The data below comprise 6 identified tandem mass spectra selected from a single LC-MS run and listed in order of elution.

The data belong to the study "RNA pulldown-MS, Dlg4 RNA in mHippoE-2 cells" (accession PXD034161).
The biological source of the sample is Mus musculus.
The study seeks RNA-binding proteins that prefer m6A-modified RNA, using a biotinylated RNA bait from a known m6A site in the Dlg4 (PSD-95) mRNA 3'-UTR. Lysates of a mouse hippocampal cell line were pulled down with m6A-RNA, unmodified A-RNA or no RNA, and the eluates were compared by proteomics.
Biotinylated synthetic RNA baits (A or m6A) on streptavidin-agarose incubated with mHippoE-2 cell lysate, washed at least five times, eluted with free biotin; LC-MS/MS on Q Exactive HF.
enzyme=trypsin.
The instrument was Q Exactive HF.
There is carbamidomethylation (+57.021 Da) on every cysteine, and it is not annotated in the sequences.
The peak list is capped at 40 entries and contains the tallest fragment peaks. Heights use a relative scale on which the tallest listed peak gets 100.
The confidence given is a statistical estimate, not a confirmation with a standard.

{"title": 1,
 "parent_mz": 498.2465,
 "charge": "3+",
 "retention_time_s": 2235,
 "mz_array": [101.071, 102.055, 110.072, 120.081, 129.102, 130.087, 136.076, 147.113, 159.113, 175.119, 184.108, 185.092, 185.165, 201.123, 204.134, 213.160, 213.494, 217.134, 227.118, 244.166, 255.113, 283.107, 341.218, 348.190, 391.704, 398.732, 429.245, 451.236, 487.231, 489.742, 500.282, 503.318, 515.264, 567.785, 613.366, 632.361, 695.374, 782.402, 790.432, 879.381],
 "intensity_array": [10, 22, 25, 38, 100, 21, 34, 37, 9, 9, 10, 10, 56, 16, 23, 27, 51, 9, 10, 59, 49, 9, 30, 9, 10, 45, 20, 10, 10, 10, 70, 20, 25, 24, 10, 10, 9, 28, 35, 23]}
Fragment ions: 147.113: y1; 503.318: y4; 632.361: y5; 790.432: y7; 567.785: y10(2+); 129.102: y1-H2O; 130.087: y1-NH3; 451.236: y8-NH3(2+); 515.264: y9-H2O(2+); 184.108: a2; 101.071: immonium Q; 102.055: immonium E; 120.081: immonium F
What it could be:
1) NPFSEQGTEEVKK - 90%
Modified residues: none
Monoisotopic mass: 1491.7205 Da
Protein's organism: Mus musculus

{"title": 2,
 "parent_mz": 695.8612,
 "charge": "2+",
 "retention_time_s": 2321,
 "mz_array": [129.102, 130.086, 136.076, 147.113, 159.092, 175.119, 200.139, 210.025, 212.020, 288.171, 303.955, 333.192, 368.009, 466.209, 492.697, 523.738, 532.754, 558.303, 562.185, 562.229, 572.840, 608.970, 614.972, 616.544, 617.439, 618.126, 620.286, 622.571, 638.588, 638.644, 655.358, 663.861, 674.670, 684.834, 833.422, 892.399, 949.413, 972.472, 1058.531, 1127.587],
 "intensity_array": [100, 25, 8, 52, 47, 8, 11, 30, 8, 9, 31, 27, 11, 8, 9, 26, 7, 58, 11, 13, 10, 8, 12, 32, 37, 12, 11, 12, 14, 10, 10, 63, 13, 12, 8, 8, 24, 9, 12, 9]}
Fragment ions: 147.113: y1; 333.192: y2; 558.303: y5; 200.139: b2; 833.422: b8; 1058.531: b11; 129.102: y1-H2O; 130.086: y1-NH3; 1127.587: y11-CH4SO; 663.861: precursor-CH4SO(2+); 159.092: immonium W
What it could be:
1) KASVQM[+15.9949]ATPGAWK - 90%
Modified residues: oxidation on M6
Monoisotopic mass: 1389.7075 Da
Protein's organism: Mus musculus

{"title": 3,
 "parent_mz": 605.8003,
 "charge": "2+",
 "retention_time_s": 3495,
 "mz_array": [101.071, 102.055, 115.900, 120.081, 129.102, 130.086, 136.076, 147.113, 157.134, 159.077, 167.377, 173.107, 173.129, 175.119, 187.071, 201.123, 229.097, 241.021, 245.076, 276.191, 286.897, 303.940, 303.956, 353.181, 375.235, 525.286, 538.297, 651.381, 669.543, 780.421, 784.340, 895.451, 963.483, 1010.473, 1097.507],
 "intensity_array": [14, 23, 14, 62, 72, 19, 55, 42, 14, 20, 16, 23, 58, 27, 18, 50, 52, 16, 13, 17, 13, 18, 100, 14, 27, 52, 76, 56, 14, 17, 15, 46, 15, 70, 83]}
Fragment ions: 175.119: y1; 375.235: y3; 538.297: y4; 651.381: y5; 780.421: y6; 895.451: y7; 1010.473: y8; 1097.507: y9; 201.123: b2; 173.129: a2; 245.076: DE internal; 102.055: immonium E; 136.076: immonium Y
What it could be:
1) LSDDEIYSLR - 99%
Modified residues: none
Monoisotopic mass: 1209.5877 Da
Protein's organism: Mus musculus

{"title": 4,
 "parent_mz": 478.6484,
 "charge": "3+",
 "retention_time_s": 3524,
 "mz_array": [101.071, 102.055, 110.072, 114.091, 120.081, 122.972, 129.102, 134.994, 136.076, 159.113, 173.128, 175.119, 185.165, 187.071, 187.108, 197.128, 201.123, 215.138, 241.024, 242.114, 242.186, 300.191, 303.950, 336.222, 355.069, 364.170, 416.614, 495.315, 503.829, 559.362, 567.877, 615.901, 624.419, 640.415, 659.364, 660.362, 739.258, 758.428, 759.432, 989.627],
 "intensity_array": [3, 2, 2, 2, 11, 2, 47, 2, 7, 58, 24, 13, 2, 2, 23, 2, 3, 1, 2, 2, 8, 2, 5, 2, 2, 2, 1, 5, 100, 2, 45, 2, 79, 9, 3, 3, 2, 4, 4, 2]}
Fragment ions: 175.119: y1; 640.415: y6; 503.829: y9(2+); 567.877: y10(2+); 624.419: y11(2+); 416.614: y11(3+); 187.108: b2; 300.191: b3; 989.627: y9-NH3; 495.315: y9-NH3(2+); 559.362: y10-NH3(2+); 615.901: y11-NH3(2+); 159.113: a2; 242.186: LK internal
What it could be:
1) SVLKPLRPILAAR - 90%
Modified residues: none
Monoisotopic mass: 1432.9242 Da
Protein's organism: Mus musculus

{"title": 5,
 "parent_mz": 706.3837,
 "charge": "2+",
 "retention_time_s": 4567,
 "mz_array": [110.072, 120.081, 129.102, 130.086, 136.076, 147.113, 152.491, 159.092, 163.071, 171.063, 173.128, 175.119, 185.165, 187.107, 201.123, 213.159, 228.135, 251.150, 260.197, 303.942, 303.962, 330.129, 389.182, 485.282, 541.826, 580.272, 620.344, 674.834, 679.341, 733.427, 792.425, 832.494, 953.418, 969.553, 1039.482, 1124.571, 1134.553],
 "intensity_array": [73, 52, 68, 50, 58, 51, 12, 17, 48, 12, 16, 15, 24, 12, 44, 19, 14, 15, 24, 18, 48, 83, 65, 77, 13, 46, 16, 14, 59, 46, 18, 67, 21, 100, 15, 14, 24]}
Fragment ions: 147.113: y1; 260.197: y2; 620.344: y5; 733.427: y6; 832.494: y7; 969.553: y8; 485.282: y8(2+); 541.826: y9(2+); 330.129: b3; 580.272: b5; 679.341: b6; 792.425: b7; 1039.482: b9; 129.102: y1-H2O; 130.086: y1-NH3; 1134.553: b10-H2O; 187.107: a2; 173.128: SL-CO internal; 185.165: VI-CO internal; 201.123: SL internal; 213.159: VI internal; 251.150: IH internal; 110.072: immonium H
What it could be:
1) VDDIHVICSLLK - 99%
Modified residues: only the fixed ones
Monoisotopic mass: 1410.7541 Da
Protein's organism: Mus musculus

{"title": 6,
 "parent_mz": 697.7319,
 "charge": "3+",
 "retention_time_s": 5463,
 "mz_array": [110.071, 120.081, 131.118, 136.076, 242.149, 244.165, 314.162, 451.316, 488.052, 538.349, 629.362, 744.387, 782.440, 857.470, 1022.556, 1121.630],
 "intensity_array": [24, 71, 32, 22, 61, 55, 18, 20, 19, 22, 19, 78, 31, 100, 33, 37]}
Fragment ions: 244.165: y2; 629.362: y6; 744.387: y7; 857.470: y8; 242.149: b2; 1022.556: b9; 1121.630: b10; 110.071: immonium H
What it could be:
1) LQTTVHTLQVIIDGLSQPK - 90%
Modified residues: none
Monoisotopic mass: 2090.1736 Da
Protein's organism: Mus musculus